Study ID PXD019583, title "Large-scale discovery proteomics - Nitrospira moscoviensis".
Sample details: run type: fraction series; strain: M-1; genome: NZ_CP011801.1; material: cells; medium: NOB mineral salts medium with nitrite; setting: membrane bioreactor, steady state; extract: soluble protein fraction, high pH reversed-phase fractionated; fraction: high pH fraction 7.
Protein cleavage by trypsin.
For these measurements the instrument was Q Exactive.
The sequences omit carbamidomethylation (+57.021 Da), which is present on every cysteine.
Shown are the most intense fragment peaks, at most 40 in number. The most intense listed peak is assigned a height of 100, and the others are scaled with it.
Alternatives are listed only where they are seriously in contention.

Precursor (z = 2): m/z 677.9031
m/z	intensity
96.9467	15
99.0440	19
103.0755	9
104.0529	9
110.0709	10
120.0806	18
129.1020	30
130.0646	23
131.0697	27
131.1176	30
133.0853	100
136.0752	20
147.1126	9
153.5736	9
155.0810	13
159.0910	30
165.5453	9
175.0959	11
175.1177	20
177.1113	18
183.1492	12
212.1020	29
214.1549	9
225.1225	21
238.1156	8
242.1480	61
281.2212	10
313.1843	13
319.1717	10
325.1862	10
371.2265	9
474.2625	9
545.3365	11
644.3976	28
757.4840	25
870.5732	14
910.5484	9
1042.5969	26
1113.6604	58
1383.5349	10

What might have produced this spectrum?
LQAGDIIVLLGSR - 0.99

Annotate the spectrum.
175.12 = y1, 214.15 = a2, 225.12 = b2-NH3, 242.15 = b2, 313.18 = b3, 319.17 = y3, 371.23 = internal LLGS, 545.34 = y5, 644.40 = y6, 757.48 = y7, 870.57 = y8, 1113.66 = y11

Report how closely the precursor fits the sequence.
Compared with the calculated m/z (677.9063), the error amounts to -4.7 ppm.

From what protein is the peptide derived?
Putative Glutathione-regulated potassium-efflux system (NITMOv2_4520, A0A0K2GJ47), residues 640 to 652.

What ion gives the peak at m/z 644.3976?
Ion: y6. m/z: 644.3976. Corresponds to the last 6 residues (VLLGSR), charge 1+.

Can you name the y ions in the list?
y1, y3, y5, y6, y7, y8 and y11.